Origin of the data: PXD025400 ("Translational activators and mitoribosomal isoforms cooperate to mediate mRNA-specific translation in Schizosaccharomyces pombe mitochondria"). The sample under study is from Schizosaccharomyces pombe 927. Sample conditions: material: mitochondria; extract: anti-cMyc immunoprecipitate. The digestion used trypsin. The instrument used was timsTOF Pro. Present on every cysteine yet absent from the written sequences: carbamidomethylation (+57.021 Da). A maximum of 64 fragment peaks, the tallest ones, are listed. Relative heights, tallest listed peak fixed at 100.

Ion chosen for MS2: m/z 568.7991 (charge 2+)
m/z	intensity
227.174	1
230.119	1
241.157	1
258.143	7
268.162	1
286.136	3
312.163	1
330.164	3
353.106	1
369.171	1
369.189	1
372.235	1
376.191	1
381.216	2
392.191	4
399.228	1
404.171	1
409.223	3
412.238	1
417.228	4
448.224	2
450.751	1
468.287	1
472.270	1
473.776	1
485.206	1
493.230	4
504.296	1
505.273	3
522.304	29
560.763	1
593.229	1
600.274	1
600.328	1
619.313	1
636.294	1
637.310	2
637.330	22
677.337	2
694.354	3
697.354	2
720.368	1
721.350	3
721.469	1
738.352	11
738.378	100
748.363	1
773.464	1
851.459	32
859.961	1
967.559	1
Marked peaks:
| m/z | ion |
|---|---|
| 227.174 | int(LI) |
| 258.143 | a3 |
| 286.136 | b3 |
| 330.164 | int(ITD) |
| 381.216 | b4-H2O |
| 392.191 | y3-NH3 |
| 399.228 | b4 |
| 409.223 | y3 |
| 417.228 | y7-H2O^2 |
| 473.776 | y8-H2O^2 |
| 493.230 | int(TDLY) |
| 504.296 | y4-H2O |
| 505.273 | y4-NH3 |
| 522.304 | y4 |
| 619.313 | y5-H2O |
| 637.330 | y5 |
| 720.368 | y6-H2O |
| 721.350 | y6-NH3 |
| 738.378 | y6 |
| 851.459 | y7 |
Potential peptides: {"DGLITDLYAR": 0.99}
Calculated mass: 1135.5873 Da; Cleavages seen: 5 of 9; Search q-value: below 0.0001; Protein: Cytochrome c oxidase polypeptide 5, mitochondrial (cox5, O74988); Precursor neutral mass: 1135.584 Da